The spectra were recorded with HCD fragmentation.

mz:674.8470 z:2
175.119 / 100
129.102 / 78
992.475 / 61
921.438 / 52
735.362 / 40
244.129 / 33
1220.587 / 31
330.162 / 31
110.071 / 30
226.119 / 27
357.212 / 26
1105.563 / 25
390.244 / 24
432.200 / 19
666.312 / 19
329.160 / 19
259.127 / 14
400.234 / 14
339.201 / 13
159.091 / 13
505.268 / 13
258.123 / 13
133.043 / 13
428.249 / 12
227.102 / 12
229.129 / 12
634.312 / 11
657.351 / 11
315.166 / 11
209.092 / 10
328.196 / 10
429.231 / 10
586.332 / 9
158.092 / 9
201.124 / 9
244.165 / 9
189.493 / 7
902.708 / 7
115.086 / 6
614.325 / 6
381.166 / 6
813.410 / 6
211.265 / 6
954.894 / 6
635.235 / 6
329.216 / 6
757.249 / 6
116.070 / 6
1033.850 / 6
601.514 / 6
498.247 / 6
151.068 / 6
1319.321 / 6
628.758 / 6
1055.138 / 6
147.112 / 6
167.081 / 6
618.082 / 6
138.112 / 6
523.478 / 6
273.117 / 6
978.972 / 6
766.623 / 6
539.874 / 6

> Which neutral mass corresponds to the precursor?
First m/z − 1.00728, then × 2: 1347.679 Da.

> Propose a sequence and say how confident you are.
{"KDIAWTEDSKR": "firm, 99%"}

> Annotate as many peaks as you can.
{"175.119": "y1", "390.244": "y3", "505.268": "y4", "634.312": "y5", "735.362": "y6", "921.438": "y7", "992.475": "y8", "1105.563": "y9", "1220.587": "y10", "244.129": "b2", "357.212": "b3", "428.249": "b4", "614.325": "b5", "158.092": "y1-17", "226.119": "b2-18", "227.102": "b2-17", "339.201": "b3-18", "329.216": "a3", "586.332": "a5", "258.123": "internal-AW", "159.091": "Imm-W"}

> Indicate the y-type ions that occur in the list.
y1, y3, y4, y5, y6, y7, y8, y9 and y10.